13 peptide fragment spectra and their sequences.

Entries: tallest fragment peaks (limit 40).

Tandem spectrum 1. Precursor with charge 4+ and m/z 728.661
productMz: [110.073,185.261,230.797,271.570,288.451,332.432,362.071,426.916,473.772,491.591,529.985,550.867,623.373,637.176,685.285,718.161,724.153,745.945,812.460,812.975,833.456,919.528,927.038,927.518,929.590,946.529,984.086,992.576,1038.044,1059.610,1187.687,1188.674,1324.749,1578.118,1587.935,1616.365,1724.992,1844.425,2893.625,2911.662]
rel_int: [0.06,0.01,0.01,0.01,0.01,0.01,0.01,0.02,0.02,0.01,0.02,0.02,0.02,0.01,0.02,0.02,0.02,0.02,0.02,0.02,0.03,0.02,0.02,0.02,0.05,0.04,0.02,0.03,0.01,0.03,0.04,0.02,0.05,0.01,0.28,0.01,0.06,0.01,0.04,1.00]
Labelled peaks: [(929.59, "y6"), (745.95, "y11^2"), (1587.94, "y12 +P"), (529.99, "y12^3"), (1724.99, "y13 +H"), (927.04, "y14^2 +Q"), (833.46, "b5"), (946.53, "b6 +L"), (1059.61, "b7 +L"), (1187.69, "b8 +Q"), (1324.75, "b9 +H"), (2911.66, "precursor"), (110.07, "Imm-H")]
Putative peptide: [TMT6plex]-WTTSQLLQHPFVTVDSNK[TMT6plex]PVR
Confidence: fairly high, 90%
Competing matches: none
Precursor neutral mass: 2910.615 Da; Order taken from the database: W1-Q5, F11-D15, S16-R21

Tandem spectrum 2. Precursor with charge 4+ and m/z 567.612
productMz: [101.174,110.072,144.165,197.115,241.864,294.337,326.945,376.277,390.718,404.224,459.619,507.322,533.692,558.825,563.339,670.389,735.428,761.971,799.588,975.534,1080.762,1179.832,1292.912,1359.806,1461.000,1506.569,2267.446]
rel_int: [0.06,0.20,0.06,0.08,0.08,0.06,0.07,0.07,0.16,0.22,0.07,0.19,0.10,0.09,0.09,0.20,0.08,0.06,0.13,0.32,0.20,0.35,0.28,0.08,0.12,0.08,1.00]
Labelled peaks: [(376.28, "y1 +K[TMT6plex]"), (507.32, "y2 +M"), (670.39, "y3 +Y"), (404.22, "y4^2 +H"), (975.53, "y6 +PA"), (799.59, "b3 +[TMT6plex]-K[TMT6plex]VL"), (1080.76, "b6 +PAL"), (1179.83, "b7 +V"), (1292.91, "b8 +I"), (1461.00, "b10 +PA"), (2267.45, "precursor"), (110.07, "Imm-H")]
Putative peptide: [TMT6plex]-K[TMT6plex]VLPALVIPAHYMK[TMT6plex]
Confidence: high, 99%
Competing matches: none
Precursor neutral mass: 2266.419 Da; Order taken from the database: K1-L3, P4-L6, P9-A10

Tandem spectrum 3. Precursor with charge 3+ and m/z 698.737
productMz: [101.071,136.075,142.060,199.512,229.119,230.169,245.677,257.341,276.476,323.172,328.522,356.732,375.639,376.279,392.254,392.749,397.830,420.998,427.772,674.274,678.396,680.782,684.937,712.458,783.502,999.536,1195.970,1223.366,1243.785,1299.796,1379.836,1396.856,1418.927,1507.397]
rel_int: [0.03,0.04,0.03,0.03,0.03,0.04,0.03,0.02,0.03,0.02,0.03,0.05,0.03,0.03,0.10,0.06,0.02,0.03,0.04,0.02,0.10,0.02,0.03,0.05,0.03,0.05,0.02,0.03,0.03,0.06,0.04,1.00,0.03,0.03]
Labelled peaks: [(376.28, "y1 +K[TMT6plex]"), (678.40, "y4 +SQS"), (999.54, "y7 +ASY"), (712.46, "b5"), (783.50, "b6 +A"), (101.07, "Imm-Q"), (136.08, "Imm-Y"), (230.17, "intact tag")]
Putative peptide: [TMT6plex]-AVVVNAAQLASYSQSK[TMT6plex]
Confidence: fairly high, 90%
Competing matches: none
Precursor neutral mass: 2093.189 Da; Order taken from the database: A1-N5, A7-L9, A10-Y12, S13-S15

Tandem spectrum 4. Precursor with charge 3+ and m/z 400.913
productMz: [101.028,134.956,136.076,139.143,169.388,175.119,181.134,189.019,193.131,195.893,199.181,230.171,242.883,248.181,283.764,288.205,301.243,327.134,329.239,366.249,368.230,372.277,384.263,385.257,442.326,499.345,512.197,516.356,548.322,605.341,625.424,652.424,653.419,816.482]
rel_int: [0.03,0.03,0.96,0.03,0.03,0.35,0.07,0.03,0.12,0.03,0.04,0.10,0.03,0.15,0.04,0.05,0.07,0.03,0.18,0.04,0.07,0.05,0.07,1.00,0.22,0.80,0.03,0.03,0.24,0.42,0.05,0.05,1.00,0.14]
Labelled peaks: [(175.12, "y1 +R"), (288.21, "y2 +I"), (385.26, "y3 +P"), (193.13, "y3^2"), (548.32, "y4 +Y"), (605.34, "y5 +G"), (329.24, "b1 +[TMT6plex]-V"), (442.33, "b2 +I"), (499.35, "b3 +G"), (653.42, "b5 +PG"), (816.48, "b6 +Y"), (368.23, "y3-NH3"), (301.24, "a1"), (625.42, "a5"), (136.08, "Imm-Y"), (230.17, "intact tag")]
Putative peptide: [TMT6plex]-VIGPGYPIR
Confidence: high, 99%
Competing matches: none
Precursor neutral mass: 1199.717 Da; Order taken from the database: none

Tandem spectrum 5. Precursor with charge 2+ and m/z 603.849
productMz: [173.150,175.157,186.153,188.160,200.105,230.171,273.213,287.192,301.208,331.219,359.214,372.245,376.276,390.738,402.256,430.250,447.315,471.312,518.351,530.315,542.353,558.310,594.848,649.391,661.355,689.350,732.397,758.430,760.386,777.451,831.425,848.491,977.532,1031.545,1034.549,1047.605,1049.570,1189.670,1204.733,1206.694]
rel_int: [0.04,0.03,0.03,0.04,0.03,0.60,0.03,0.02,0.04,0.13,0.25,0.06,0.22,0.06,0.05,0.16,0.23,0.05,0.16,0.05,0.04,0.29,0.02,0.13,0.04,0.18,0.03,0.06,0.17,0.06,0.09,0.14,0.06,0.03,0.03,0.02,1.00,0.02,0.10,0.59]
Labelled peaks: [(376.28, "y1 +K[TMT6plex]"), (447.32, "y2 +A"), (518.35, "y3 +A"), (649.39, "y4 +M"), (777.45, "y5 +Q"), (848.49, "y6 +A"), (359.21, "b1 +[TMT6plex]-E"), (430.25, "b2 +A"), (558.31, "b3 +Q"), (689.35, "b4 +M"), (760.39, "b5 +A"), (831.43, "b6 +A"), (331.22, "a1"), (402.26, "a2"), (530.32, "a3"), (661.36, "a4"), (732.40, "a5"), (594.85, "precursor-H2O^2"), (1206.69, "precursor"), (200.11, "int AQ"), (230.17, "intact tag")]
Putative peptide: [TMT6plex]-EAQMAAK[TMT6plex]
Confidence: high, 99%
Competing matches: none
Precursor neutral mass: 1205.683 Da; Order taken from the database: none

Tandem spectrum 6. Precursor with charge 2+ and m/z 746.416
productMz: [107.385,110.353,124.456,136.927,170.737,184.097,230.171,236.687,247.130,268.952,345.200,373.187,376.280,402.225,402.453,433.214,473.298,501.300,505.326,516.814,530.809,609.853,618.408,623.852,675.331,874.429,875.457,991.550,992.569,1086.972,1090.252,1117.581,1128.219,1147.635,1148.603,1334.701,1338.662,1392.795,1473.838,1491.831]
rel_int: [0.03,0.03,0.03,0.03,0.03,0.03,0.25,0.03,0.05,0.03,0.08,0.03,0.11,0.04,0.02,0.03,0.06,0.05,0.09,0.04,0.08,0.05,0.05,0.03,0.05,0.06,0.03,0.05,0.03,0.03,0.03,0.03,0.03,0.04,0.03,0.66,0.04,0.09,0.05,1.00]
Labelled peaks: [(376.28, "y1 +K[TMT6plex]"), (505.33, "y2 +E"), (618.41, "y3 +I"), (991.55, "y6 +C[Propionamide]AQ"), (1147.64, "y8 +GV"), (345.20, "b1 +[TMT6plex]-D"), (402.23, "b2 +G"), (501.30, "b3 +V"), (675.33, "b4 +C[Propionamide]"), (874.43, "b6 +AQ"), (473.30, "a3"), (1491.83, "precursor"), (230.17, "intact tag")]
Putative peptide: [TMT6plex]-DGVC[Propionamide]AQIEK[TMT6plex]
Confidence: high, 99%
Competing matches: none
Precursor neutral mass: 1490.817 Da; Order taken from the database: A5-Q6

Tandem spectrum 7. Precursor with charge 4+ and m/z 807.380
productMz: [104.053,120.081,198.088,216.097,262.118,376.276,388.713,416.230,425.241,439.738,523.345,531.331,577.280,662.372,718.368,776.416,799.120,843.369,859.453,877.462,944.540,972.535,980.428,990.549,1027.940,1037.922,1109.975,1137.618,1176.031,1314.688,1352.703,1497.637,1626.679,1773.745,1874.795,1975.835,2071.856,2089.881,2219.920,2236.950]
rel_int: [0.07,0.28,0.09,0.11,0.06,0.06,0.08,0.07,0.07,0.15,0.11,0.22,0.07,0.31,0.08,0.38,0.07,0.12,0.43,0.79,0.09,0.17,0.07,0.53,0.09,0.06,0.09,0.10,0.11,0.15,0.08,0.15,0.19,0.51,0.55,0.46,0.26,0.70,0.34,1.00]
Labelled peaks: [(577.28, "y4"), (843.37, "y6 +HE"), (980.43, "y7 +H"), (1497.64, "y12"), (1626.68, "y13 +E"), (1773.75, "y14 +F"), (1874.80, "y15 +T"), (1975.84, "y16 +T"), (2089.88, "y17 +N"), (2236.95, "y18 +F"), (531.33, "b3 +[TMT6plex]-STL"), (662.37, "b4 +M"), (776.42, "b5 +N"), (877.46, "b6 +T"), (990.55, "b7 +L"), (1137.62, "b8 +F"), (1352.70, "b10 +NT"), (2071.86, "y17-H2O"), (2219.92, "y18-NH3"), (1109.98, "y18-H2O^2"), (859.45, "b6-H2O"), (972.54, "b7-H2O"), (198.09, "int NT-H2O"), (216.10, "int NT"), (262.12, "int FN"), (104.05, "Imm-M"), (120.08, "Imm-F")]
Putative peptide: [TMT6plex]-STLMNTLFNTTFETEEASHHEEC[Propionamide]VR
Confidence: high, 99%
Competing matches: none
Precursor neutral mass: 3225.491 Da; Order taken from the database: S1-L3, T14-S18, H20-E21, E22-R25

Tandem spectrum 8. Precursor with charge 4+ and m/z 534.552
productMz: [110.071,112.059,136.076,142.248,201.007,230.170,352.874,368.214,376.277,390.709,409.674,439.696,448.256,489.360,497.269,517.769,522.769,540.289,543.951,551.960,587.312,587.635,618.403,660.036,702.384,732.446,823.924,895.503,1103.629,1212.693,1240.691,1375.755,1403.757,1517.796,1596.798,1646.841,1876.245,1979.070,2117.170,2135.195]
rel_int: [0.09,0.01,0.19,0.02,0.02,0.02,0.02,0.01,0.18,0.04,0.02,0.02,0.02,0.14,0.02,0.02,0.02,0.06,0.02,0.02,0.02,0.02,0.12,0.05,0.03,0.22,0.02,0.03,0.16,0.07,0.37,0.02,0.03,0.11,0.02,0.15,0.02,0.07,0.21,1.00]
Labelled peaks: [(376.28, "y1 +K[TMT6plex]"), (489.36, "y2 +I"), (618.40, "y3 +E"), (732.45, "y4 +N"), (895.50, "y5 +Y"), (448.26, "y5^2"), (1103.63, "b5"), (1240.69, "b6 +H"), (1403.76, "b7 +Y"), (702.38, "b7^2"), (1517.80, "b8 +N"), (1646.84, "b9 +E"), (823.92, "b9^2"), (587.31, "b10^3 +I"), (1212.69, "a6"), (1375.76, "a7"), (2135.20, "precursor"), (110.07, "Imm-H"), (136.08, "Imm-Y"), (230.17, "intact tag")]
Putative peptide: [TMT6plex]-K[TMT6plex]QC[Propionamide]VDHYNEIK[TMT6plex]
Confidence: high, 99%
Competing matches: none
Precursor neutral mass: 2134.179 Da; Order taken from the database: K1-D5

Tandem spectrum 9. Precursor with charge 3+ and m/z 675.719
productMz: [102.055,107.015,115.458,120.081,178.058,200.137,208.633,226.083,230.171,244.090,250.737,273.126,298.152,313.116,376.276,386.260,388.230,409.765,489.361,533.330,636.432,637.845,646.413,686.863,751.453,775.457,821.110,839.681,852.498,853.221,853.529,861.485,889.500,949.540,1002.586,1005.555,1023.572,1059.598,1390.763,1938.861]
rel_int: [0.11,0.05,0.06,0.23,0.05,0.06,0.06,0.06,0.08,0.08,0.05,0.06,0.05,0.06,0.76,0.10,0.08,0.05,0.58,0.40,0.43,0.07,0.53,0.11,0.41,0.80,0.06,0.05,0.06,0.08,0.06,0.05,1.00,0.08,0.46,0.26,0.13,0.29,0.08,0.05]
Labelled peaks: [(376.28, "y1 +K[TMT6plex]"), (489.36, "y2 +I"), (636.43, "y3 +F"), (751.45, "y4 +D"), (852.50, "y5 +T"), (1023.57, "y7 +GN"), (386.26, "b2 +[TMT6plex]-GV"), (533.33, "b3 +F"), (646.41, "b4 +L"), (775.46, "b5 +E"), (889.50, "b6 +N"), (1002.59, "b7 +L"), (1059.60, "b8 +G"), (1005.56, "y7-H2O"), (102.06, "Imm-E"), (120.08, "Imm-F"), (230.17, "intact tag")]
Putative peptide: [TMT6plex]-GVFLENLGNTDFIK[TMT6plex]
Confidence: high, 99%
Competing matches: none
Precursor neutral mass: 2024.135 Da; Order taken from the database: G1-V2

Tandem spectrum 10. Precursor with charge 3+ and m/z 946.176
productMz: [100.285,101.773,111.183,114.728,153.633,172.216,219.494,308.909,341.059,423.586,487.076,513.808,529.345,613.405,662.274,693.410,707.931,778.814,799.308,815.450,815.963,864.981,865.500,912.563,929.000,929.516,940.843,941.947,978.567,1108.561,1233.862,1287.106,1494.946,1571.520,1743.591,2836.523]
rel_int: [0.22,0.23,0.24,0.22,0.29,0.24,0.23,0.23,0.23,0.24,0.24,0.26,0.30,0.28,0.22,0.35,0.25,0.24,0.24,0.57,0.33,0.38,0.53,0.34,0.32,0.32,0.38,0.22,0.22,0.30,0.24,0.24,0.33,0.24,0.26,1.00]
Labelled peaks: [(1108.56, "y9"), (513.81, "b5^2"), (693.41, "b8^2 +FLV"), (815.45, "b10^2 +DE"), (864.98, "b11^2 +V"), (929.00, "b12^2 +Q"), (2836.52, "precursor")]
Putative peptide: [TMT6plex]-K[TMT6plex]HGC[Propionamide]AFLVDEVQTGGGC[Propionamide]TGK[TMT6plex]
Confidence: fairly high, 90%
Competing matches: none
Precursor neutral mass: 2835.506 Da; Order taken from the database: K1-A5, F6-V8, D9-E10, T13-K20

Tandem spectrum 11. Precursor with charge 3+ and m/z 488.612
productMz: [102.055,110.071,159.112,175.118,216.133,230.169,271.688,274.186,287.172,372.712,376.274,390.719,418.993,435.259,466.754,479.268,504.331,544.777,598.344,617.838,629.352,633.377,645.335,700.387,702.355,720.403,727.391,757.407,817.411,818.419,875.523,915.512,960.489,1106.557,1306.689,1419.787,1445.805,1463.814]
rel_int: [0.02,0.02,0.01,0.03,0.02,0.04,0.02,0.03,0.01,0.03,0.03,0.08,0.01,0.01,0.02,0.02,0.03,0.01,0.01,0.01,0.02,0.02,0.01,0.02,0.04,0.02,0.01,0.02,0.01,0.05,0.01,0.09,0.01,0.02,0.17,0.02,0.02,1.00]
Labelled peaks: [(376.27, "y1 +K[TMT6plex]"), (504.33, "y2 +Q"), (633.38, "y3 +E"), (720.40, "y4 +S"), (372.71, "b4^2"), (960.49, "b6 +SE"), (544.78, "b7^2 +Q"), (598.34, "b3-NH3"), (727.39, "b4-NH3"), (1463.81, "precursor"), (102.06, "Imm-E"), (230.17, "intact tag")]
Putative peptide: [TMT6plex]-RQTESEQK[TMT6plex]
Confidence: fairly high, 90%
Competing matches: none
Precursor neutral mass: 1462.814 Da; Order taken from the database: R1-E4

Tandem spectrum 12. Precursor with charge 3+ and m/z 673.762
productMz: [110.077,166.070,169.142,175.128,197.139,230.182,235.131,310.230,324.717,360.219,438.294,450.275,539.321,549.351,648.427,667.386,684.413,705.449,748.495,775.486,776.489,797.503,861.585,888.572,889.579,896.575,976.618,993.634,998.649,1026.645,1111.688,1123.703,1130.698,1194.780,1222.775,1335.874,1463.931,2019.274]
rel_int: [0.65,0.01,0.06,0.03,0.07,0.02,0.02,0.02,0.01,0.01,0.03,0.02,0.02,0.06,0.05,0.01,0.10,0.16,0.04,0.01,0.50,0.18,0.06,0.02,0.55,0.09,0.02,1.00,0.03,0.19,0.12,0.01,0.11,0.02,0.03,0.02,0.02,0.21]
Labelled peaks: [(776.49, "y4"), (889.58, "y5 +I"), (667.39, "y9^2"), (1130.70, "b6"), (2019.27, "precursor")]
Putative peptide: [TMT6plex]-K[TMT6plex]VEAPFIPK[TMT6plex]FR
Confidence: fairly high, 90%
Competing matches: none
Precursor neutral mass: 2018.264 Da; Order taken from the database: K1-V2, E3-F6, P8-R11

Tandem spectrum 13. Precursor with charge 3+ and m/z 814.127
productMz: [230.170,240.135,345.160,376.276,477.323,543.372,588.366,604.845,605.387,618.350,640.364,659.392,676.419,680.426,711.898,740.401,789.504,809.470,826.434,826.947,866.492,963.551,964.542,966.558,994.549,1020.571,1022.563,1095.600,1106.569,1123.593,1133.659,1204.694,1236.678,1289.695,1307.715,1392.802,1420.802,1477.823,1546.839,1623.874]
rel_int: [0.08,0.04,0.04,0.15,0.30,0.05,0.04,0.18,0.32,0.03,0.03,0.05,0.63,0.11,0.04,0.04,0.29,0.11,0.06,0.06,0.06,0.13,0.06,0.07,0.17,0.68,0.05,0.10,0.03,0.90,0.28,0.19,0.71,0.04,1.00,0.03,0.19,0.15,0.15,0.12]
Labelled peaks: [(376.28, "y1 +K[TMT6plex]"), (477.32, "y2 +T"), (605.39, "y3 +Q"), (676.42, "y4 +A"), (789.50, "y5 +L"), (963.55, "y6 +C[Propionamide]"), (1020.57, "y7 +G"), (1133.66, "y8 +L"), (1204.69, "y9 +A"), (659.39, "y10^2 +L"), (543.37, "b3 +[TMT6plex]-LTV"), (680.43, "b4 +H"), (809.47, "b5 +E"), (866.49, "b6 +G"), (994.55, "b7 +Q"), (1123.59, "b8 +E"), (1236.68, "b9 +L"), (1307.72, "b10 +A"), (1420.80, "b11 +L"), (1477.82, "b12 +G"), (826.43, "b13^2 +C[Propionamide]"), (1106.57, "b8-NH3"), (1289.70, "b10-H2O"), (966.56, "a7"), (1095.60, "a8"), (1392.80, "a11"), (345.16, "int LGC[Propionamide]"), (230.17, "intact tag")]
Putative peptide: [TMT6plex]-LTVHEGQELALGC[Propionamide]LAQTK[TMT6plex]
Confidence: high, 99%
Competing matches: none
Precursor neutral mass: 2439.359 Da; Order taken from the database: L1-V3

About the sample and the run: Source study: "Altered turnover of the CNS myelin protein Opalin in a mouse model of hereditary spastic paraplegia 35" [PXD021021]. The sample derives from Mus musculus. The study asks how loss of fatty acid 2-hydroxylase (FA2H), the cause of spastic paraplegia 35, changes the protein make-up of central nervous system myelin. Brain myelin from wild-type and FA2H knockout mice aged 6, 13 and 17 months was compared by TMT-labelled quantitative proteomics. Proteins were proteolysed with trypsin. Instrument for these spectra: LTQ Orbitrap Velos. Fragments with a clear isotope pattern were recalculated as singly charged ions.